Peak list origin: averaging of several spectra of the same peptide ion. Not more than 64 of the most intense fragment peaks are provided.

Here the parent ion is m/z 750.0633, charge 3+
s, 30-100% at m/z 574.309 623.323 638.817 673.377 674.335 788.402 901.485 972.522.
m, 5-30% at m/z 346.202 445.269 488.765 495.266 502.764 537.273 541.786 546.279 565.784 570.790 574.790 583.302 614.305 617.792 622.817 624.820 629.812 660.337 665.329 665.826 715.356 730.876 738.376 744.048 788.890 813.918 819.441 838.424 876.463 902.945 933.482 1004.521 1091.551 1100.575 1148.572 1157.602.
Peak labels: y3 +QAK at 346.202, y4 +V at 445.269, y5 +E at 574.309, y6 +V at 673.377, y7 +D at 788.402, y8 +L at 901.485, y9 +A at 972.522, y10 +Q at 1100.575, y11 +G at 1157.602, y12^2+ +S at 622.817, y15^2+ +GGA at 715.356, b4 at 495.266, b5 +Q at 623.323, b7 +PV at 819.441, b8 +G at 876.463, b9 +G at 933.482, b10 +A at 1004.521, b10^2+ at 502.764, b11 +S at 1091.551, b11^2+ at 546.279, b12 +G at 1148.572, b12^2+ at 574.790, b13^2+ +Q at 638.817, b14^2+ +A at 674.335, b15^2+ +L at 730.876, y10-H2O^2+ at 541.786, y11-NH3^2+ at 570.790, y12-NH3^2+ at 614.305, b11-H2O^2+ at 537.273, b12-H2O^2+ at 565.784, b13-H2O^2+ at 629.812, b14-H2O^2+ at 665.329, b14-NH3^2+ at 665.826, parent-H2O^3+ at 744.048
Leading candidate: IMIHQPVGGASGQALDVEVQAK
Match confidence: high, 99%
Modified residues: none
Monoisotopic mass: 2247.1682 Da
Matched intensity: 88%
Bond coverage: 15 of 21
Order not shown by the fragments: I1-H4, P6-V7, Q20-K22

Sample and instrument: The sample is from Zea mays. For these spectra the fragmentation method was CID.